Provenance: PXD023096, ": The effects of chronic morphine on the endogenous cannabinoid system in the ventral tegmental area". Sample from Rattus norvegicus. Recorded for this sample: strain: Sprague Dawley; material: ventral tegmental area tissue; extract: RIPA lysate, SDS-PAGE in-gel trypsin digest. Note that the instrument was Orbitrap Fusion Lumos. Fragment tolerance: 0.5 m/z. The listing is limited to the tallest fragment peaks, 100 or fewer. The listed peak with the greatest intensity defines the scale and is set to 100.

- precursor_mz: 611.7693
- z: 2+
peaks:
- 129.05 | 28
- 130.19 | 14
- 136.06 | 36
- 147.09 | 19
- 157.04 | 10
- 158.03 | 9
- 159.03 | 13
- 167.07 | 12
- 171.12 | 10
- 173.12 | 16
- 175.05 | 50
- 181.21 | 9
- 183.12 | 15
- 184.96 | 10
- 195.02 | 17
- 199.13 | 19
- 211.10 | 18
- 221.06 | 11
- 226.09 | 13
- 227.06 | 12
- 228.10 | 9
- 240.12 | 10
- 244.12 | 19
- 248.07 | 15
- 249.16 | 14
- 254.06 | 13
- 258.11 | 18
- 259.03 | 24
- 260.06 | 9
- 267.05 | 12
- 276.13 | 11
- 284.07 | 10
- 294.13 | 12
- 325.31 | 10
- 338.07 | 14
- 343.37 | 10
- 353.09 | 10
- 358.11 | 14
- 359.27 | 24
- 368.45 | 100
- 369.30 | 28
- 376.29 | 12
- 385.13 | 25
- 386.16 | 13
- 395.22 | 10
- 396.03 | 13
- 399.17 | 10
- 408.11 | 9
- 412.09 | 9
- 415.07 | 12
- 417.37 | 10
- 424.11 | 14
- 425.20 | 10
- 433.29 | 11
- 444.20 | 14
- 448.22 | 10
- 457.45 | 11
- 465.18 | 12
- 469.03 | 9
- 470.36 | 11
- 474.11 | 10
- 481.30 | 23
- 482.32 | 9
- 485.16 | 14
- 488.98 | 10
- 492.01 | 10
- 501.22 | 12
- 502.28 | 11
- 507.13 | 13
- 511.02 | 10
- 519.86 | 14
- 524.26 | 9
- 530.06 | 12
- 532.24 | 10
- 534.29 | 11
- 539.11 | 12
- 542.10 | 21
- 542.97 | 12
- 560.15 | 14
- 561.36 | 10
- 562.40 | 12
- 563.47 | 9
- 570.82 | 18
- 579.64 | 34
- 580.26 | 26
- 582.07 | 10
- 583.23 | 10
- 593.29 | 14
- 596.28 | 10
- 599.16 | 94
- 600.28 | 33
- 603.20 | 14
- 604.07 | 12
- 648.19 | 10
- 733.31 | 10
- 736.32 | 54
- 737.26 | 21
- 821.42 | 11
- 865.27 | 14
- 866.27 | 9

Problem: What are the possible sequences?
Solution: [Ammonia-loss]-QM[Oxidation]VEHGGFYR (99%)

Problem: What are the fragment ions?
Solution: 136.06 (imm(Y)) | 157.04 (y1-H2O) | 175.05 (y1) | 259.03 (b2) | 338.07 (y2) | 358.11 (b3) | 368.45 (y6 2+) | 485.16 (y3) | 599.16 (y5) | 600.28 (y5 isotope) | 736.32 (y6) | 737.26 (y6 isotope) | 865.27 (y7) | 866.27 (y7 isotope)

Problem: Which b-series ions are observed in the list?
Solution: b2 and b3.